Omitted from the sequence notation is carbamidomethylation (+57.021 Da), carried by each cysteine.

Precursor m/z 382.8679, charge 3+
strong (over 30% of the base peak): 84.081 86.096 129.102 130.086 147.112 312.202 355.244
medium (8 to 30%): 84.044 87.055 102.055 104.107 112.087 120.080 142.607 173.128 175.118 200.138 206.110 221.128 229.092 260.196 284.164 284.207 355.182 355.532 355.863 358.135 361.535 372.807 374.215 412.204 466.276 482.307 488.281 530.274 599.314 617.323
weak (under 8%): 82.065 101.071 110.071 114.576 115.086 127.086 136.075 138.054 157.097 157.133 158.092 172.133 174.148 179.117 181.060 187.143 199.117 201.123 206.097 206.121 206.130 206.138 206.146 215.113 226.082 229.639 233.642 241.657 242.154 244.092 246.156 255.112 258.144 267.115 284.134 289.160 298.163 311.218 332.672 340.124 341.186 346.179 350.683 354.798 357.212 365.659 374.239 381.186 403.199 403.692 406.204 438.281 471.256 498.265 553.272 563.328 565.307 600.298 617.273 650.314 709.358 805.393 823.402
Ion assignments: 147.112 y1+ | 260.196 y2+ | 374.239 y3+ | 488.281 y4+ | 617.323 y5+ | 199.117 b1+ | 312.202 b2+ | 530.274 b4+ | 129.102 y1-H2O+ | 130.086 y1-NH3+ | 357.212 y3-NH3+ | 471.256 y4-NH3+ | 599.314 y5-H2O+ | 600.298 y5-NH3+ | 466.276 b4-CH4SO+ | 709.358 b6-CH4SO+ | 823.402 b7-CH4SO+ | 284.207 a2+ | 355.244 a3+ | 361.535 precursor-CH4SO+++ | 340.124 ENN-H2O internal | 358.135 ENN internal | 84.044 imm(E-H2O) | 84.081 imm(K-NH3) | 86.096 imm(L/I) | 87.055 imm(N) | 102.055 imm(E) | 112.087 imm(R-NH3)
Proposed peptides: {"[Acetyl]-RLAM[Oxidation]ENNIK": "85%"}
Monoisotopic mass: 1145.5863 Da
Matched intensity: 53%
Protein's organism: Mus musculus

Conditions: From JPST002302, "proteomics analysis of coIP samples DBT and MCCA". This one is from Mus musculus. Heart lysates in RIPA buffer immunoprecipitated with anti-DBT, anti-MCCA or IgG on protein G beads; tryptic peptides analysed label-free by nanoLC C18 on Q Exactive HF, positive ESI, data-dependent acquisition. Protease used: trypsin. Fragmentation by HCD.